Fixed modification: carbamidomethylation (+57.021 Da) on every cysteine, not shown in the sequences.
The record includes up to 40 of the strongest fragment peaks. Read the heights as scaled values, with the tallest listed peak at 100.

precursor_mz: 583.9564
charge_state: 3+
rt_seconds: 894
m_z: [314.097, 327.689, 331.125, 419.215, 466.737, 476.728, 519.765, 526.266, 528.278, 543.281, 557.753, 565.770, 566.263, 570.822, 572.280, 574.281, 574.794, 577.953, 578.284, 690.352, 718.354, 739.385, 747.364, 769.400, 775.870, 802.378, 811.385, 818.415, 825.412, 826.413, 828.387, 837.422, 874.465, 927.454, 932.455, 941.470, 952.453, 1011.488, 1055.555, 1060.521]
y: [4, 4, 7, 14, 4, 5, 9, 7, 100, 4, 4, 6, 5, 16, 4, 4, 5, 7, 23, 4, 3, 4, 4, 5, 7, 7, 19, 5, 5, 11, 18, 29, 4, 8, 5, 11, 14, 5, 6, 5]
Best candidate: KADDLFGAYDKNQHK (99%)
Formula: C77H116N22O25 | Theoretical neutral mass: 1748.8482 Da | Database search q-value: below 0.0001 | Protein: DUF1521 domain-containing protein (MXAN_2458, Q1D9J5) | Precursor neutral mass: 1748.847 Da
Interpreted peaks:
526.266,y4
327.689,y5^2
769.400,y6
932.455,y7
466.737,y7^2
1060.521,y9
718.354,y12^2
775.870,y13^2
811.385,y14^2
543.281,b5
690.352,b6
747.364,b7
818.415,b8
802.378,b14^2
577.953,parent-H2O^3
578.284,parent-NH3^3

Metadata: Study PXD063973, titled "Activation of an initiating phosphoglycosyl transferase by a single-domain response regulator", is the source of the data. In terms of species, the sample is from Myxococcus xanthus DK 1622. Digestion enzyme: trypsin. Acquisition: HCD on Orbitrap Exploris 480.